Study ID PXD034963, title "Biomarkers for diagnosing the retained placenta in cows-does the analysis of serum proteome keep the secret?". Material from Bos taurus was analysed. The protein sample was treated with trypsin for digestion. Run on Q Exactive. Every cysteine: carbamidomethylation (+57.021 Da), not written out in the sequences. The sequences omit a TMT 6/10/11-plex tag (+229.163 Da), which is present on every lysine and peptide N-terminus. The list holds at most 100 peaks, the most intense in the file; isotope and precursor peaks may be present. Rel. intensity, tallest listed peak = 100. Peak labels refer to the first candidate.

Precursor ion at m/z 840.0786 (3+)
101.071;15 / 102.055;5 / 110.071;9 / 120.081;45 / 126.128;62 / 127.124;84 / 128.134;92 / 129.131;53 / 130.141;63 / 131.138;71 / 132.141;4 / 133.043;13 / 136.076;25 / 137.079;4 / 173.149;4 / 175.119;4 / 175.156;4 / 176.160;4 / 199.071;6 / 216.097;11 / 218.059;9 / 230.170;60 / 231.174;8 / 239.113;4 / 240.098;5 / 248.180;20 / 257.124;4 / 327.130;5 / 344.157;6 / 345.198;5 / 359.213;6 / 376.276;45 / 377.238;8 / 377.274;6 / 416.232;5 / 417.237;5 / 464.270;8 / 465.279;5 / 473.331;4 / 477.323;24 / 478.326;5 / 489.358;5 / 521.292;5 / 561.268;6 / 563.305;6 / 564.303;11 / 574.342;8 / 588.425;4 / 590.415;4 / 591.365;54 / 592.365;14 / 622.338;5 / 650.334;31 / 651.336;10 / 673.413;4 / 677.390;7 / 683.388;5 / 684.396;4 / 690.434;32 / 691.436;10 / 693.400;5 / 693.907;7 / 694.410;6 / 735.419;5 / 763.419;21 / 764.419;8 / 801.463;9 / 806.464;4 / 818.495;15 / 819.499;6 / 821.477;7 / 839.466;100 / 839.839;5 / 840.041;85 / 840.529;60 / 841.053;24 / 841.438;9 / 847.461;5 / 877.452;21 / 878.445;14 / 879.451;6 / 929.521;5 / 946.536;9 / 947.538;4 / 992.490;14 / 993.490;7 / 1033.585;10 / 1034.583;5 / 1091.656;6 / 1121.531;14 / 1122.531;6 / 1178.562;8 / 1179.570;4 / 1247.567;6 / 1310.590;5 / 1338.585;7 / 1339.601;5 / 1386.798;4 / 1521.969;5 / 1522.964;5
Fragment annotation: 128.13 (reporter) | 127.12 (reporter) | 131.14 (reporter) | 130.14 (reporter) | 126.13 (reporter) | 230.17 (cleaved tag) | 591.37 (y3) | 129.13 (reporter) | 376.28 (y1) | 120.08 (immonium F) | 690.43 (y4) | 650.33 (b4) | 477.32 (y2) | 763.42 (b5) | 877.45 (b6) | 818.50 (y5) | 101.07 (immonium Q) | 1121.53 (b8) | 592.37 (y3 iso1) | 992.49 (b7) | 133.04 (immonium C(cam)) | 216.10 (int. SQ) | 691.44 (y4 iso1) | 1033.59 (y7) | 651.34 (b4 iso1) | 801.46 (y5-NH3) | 218.06 (int. GC) | 574.34 (y3-NH3) | 231.17 (cleaved tag iso1) | 764.42 (b5 iso1) | 377.24 (b1) | 1178.56 (b9) | 464.27 (b2) | 993.49 (b7 iso1) | 1338.59 (b10) | 819.50 (y5 iso1) | 1122.53 (b8 iso1) | 344.16 (int. SQQ) | 929.52 (y6-NH3) | 521.29 (b3) | 102.06 (immonium E) | 1310.59 (a10) | 622.34 (a4) | 1034.58 (y7 iso1) | 735.42 (a5) | 478.33 (y2 iso1) | 132.14 (reporter iso1) | 1179.57 (b9 iso1) | 257.12 (int. QQ) | 673.41 (y4-NH3)
Hits:
- FSGELNN(+0.98)EGCFSQQVNTK: 95%
PTMs: deamidation on N7 | Chemical formula: C102[13C]8H170N26[15N]2O37S | Calculated mass: 2517.2211 Da | Precursor error: -2.8 ppm | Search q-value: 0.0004 | Organism: Bos taurus | Precursor neutral mass: 2517.214 Da